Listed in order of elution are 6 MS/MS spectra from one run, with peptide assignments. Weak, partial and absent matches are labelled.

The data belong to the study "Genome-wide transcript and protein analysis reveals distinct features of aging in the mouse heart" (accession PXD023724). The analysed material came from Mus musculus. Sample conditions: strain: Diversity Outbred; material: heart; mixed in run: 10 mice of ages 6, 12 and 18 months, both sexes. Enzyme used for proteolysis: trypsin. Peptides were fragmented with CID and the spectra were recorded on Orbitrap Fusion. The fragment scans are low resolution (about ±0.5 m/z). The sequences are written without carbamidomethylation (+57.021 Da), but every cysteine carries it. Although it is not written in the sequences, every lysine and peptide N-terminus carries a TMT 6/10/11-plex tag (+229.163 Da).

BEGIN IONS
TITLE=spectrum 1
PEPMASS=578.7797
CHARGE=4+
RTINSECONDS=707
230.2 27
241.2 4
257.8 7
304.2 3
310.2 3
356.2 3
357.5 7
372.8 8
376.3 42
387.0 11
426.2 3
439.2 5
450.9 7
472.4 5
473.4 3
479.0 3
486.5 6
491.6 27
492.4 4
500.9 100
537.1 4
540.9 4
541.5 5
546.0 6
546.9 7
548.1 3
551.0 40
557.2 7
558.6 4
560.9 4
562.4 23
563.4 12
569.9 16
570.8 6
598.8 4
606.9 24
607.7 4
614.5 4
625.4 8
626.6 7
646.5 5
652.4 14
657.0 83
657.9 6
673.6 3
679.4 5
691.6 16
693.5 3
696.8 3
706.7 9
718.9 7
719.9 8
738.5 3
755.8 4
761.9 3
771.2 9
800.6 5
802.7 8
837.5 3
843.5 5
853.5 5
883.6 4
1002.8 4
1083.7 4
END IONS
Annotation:
mz,ion
376.3,y1 +K
491.6,y2 +D
562.4,y3 +A
500.9,y7++
606.9,y9++ +PD
706.7,y11++ +AE
771.2,y12++ +Q
652.4,y15+++ +REE
387.0,b4++
551.0,b7++ +QAE
657.0,b9++ +PD
800.6,b12++ +GTE
625.4,b3-H2O
492.4,y2 iso1
Top candidate: QREEQAEPDGTEEADK + a sodium ion in place of a proton (+21.982 Da) (site open) 90%
Protein match: Myosin-7 (Myh7, Q91Z83)

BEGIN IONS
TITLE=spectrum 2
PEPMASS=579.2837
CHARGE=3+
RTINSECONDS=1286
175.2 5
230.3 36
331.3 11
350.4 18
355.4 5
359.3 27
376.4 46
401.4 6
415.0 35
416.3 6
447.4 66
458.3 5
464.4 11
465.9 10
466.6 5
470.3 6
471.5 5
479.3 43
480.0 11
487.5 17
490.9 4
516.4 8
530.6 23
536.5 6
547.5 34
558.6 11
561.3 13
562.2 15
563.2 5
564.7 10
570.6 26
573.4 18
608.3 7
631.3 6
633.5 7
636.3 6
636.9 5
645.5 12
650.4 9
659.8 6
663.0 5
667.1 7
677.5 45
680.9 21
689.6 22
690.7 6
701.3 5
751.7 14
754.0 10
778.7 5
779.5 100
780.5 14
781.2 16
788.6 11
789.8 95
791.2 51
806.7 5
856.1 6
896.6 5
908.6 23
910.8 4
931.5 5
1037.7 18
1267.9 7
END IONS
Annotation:
mz,ion
376.4,y1 +K
447.4,y2 +A
677.5,y4 +TE
415.0,y5++ +E[Cation:Na]
479.3,y6++ +E
689.6,y9++ +QYE
359.3,b1 +E
487.5,b2 +Q
650.4,b3 +Y
779.5,b4 +E
908.6,b5 +E
530.6,b6++ +E[Cation:Na]
645.5,b8++ +TE
633.5,b3-NH3
331.3,a1
573.4,precursor-H2O+++
780.5,b4 iso1
Top candidate: EQYEEETEAK, carrying a sodium ion in place of a proton (+21.982 Da) at an undetermined site 90%
Protein match: Myosin-7 (Myh7, Q91Z83)

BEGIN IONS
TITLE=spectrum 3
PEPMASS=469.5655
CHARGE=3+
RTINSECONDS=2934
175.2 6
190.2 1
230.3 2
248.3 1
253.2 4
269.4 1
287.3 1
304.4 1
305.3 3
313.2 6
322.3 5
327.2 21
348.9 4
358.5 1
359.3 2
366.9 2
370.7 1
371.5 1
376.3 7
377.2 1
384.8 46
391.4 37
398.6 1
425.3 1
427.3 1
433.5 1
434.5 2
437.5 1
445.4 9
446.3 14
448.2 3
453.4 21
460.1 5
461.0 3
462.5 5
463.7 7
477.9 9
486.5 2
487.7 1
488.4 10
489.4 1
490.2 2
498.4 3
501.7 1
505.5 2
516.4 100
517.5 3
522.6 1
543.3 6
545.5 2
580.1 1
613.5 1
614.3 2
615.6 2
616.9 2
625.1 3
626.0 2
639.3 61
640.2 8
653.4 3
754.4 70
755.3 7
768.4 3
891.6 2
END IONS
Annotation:
mz,ion
175.2,y1 +R
322.3,y2 +F
453.4,y3 +M
639.3,y4 +W
754.4,y5 +D
891.6,y6 +H
446.3,y6++
445.4,b3 +GAS
516.4,b4 +A
653.4,b5 +H
327.2,b5++
768.4,b6 +D
384.8,b6++
477.9,b7++ +W
543.3,b8++ +M
616.9,b9++ +F
305.3,y2-NH3
498.4,b4-H2O
488.4,a4
517.5,b4 iso1
640.2,y4 iso1
755.3,y5 iso1
Top candidate: GASAHDWMFR 99%
Modified residues: only the fixed ones; Molecular formula: C60[13C]4H92N17[15N]O16S; Monoisotopic mass: 1405.6764 Da; Share of listed intensity explained: 76%; Protein match: Branched-chain-amino-acid aminotransferase, mitochondrial (Bcat2, O35855); Residues the ladder does not order: G1-S3

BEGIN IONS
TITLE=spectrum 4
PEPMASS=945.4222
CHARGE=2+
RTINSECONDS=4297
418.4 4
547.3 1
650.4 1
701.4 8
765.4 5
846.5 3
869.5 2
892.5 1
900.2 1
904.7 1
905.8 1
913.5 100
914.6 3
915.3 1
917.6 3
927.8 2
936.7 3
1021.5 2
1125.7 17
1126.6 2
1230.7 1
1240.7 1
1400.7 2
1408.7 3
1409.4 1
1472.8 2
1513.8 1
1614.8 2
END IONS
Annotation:
mz,ion
418.4,y4
547.3,y5 +E
1125.7,y9
765.4,b4
1230.7,b7 +SW[Dioxidation]C
1472.8,b9 +IE
1614.8,b11 +AA
1021.5,y8-NH3
936.7,precursor-H2O++
1126.6,y9 iso1
Top candidate: M[Oxidation]LCDSW[Dioxidation]CIEAATR 90%
Modified residues: oxidation on M1 and dioxidation on W6; Molecular formula: C74[13C]4H125N20[15N]O27S3; Monoisotopic mass: 1888.8320 Da; Share of listed intensity explained: 22%; Protein match: Very long-chain specific acyl-CoA dehydrogenase, mitochondrial (Acadvl, P50544); Residues the ladder does not order: M1-D4, S5-C7, T12-R13

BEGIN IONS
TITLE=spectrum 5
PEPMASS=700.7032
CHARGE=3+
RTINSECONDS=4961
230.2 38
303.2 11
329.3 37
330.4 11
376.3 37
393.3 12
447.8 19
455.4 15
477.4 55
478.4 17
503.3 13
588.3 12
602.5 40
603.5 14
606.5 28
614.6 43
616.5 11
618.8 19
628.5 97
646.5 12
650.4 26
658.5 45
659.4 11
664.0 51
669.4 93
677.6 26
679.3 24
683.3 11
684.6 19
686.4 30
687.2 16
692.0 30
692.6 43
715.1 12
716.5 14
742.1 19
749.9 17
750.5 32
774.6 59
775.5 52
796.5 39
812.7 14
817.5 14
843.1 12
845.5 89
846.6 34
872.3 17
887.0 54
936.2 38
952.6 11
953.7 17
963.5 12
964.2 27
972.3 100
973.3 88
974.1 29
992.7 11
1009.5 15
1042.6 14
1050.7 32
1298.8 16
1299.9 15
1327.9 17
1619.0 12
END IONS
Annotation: none
Top candidate: no peptide assigned

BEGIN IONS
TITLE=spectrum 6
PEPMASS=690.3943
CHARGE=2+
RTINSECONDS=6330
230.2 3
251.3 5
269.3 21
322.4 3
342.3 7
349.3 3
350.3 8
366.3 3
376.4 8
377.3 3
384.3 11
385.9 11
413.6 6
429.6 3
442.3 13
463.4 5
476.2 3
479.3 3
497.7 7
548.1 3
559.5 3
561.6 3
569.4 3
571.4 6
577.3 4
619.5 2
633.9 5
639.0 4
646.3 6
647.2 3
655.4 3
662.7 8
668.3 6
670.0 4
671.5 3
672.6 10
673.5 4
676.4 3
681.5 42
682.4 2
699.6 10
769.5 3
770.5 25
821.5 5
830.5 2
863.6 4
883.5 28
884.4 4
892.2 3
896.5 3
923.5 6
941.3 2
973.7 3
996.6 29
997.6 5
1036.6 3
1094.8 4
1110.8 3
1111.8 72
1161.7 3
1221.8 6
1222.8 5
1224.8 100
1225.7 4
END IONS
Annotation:
mz,ion
269.3,y2 +LH
384.3,y3 +D
923.5,y8
1036.6,y9 +L
571.4,b3 +NLN
699.6,b4 +Q
770.5,b5 +A
883.5,b6 +L
996.6,b7 +L
1111.8,b8 +D
1224.8,b9 +L
251.3,y2-H2O
366.3,y3-H2O
479.3,y4-H2O
671.5,a4
884.4,b6 iso1
997.6,b7 iso1
1225.7,b9 iso1
Top candidate: NLNQALLDLH 99%
Modified residues: only the fixed ones; Molecular formula: C58[13C]4H103N16[15N]O18; Monoisotopic mass: 1378.7772 Da; Share of listed intensity explained: 58%; Residues the ladder does not order: none